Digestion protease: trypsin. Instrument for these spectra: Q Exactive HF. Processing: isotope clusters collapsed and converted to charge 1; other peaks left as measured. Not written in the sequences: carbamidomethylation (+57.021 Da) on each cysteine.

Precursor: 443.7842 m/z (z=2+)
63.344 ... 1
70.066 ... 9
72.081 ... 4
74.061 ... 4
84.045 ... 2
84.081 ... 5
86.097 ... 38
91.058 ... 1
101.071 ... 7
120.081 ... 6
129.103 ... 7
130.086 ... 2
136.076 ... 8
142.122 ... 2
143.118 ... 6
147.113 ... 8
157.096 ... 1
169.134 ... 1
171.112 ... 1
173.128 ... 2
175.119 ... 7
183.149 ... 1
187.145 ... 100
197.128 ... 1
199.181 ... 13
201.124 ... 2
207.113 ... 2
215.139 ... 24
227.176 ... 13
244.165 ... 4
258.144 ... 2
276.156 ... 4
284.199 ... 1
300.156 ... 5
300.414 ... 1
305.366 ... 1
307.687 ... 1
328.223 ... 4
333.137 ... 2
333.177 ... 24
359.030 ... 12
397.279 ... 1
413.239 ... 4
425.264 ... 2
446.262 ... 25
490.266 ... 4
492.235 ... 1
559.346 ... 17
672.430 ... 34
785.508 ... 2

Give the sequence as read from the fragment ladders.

For the precursor at m/z 443.7842 in charge state 2+, the neutral mass is 885.554 Da.

Stepping through the y ions from the C-terminus, beginning from water plus a proton (19.018):
y1 147.113: +128.095 = K
y2 276.156: +129.043 = E
y3 333.177: +57.021 = G
y4 446.262: +113.085 = L/I
y5 559.346: +113.084 = L/I
y6 672.430: +113.084 = L/I
y7 785.508: +113.078 = L/I
The whole peptide (MH+) lies 101.05 above the last y ion, matching T

Reading the b ions from the N-terminus, with a proton (1.007) as the start:
b2 215.139: +214.132 = possibly L/I + T
b3 328.223: +113.084 = L/I

Matched peptide: TLLLIGEK. Calculated mass: 885.554 Da. Telling L from I takes more than these masses.

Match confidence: 99%
Peak labels:
74.061: a1
84.045: immonium E-H2O
84.081: immonium K-NH3
86.097: immonium L/I
129.103: y1-H2O
130.086: y1-NH3
143.118: int IG-CO
147.113: y1
171.112: int IG
187.145: a2
197.128: b2-H2O
199.181: int LL-CO
215.139: b2
227.176: int LL
258.144: y2-H2O
276.156: y2
284.199: int LIG
300.156: int IGE
328.223: b3
333.177: y3
397.279: int LLIG
413.239: int LIGE
446.262: y4
559.346: y5
672.430: y6
785.508: y7